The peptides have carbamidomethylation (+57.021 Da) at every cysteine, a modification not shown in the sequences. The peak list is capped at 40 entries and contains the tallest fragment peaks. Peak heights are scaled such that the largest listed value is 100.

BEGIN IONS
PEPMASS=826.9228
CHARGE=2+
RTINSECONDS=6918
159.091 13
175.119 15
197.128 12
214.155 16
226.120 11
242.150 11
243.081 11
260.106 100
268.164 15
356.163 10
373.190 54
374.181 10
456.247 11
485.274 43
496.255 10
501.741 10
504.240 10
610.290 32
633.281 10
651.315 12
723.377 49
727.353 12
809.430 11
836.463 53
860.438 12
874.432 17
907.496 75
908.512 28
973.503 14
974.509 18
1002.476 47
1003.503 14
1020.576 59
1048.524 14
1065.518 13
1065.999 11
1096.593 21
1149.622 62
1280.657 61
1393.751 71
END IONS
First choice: MQLMELAILNGTYR
Confidence in the match: 0.99
Competing matches: none close
Calculated monoisotopic mass: 1651.8426 Da
Precursor mass error: -7.0 ppm
Explained intensity: 65%
Bond coverage: 10 of 13
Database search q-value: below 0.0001
Neutral mass: 1651.831 Da
Fragment ions: 260.106 = b2; 907.496 = y8; 1393.751 = y12; 1149.622 = y10; 1280.657 = y11; 1020.576 = y9; 373.190 = b3; 836.463 = y7; 723.377 = y6; 610.290 = y5; 214.155 = int(QL-CO); 175.119 = y1; 243.081 = b2-NH3; 242.150 = int(QL); 496.255 = y4; 633.281 = b5; 356.163 = b3-NH3

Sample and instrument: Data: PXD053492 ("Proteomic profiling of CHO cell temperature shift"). The sample was prepared from Cricetulus griseus. Recorded for this sample: strain: CHO-K1 (monoclonal antibody producing); material: cells; medium: SFM-II; treatment: temperature shift to 31 °C. The peptides come from proteins digested with trypsin. Tandem mass spectra were obtained on Orbitrap Eclipse by means of HCD fragmentation.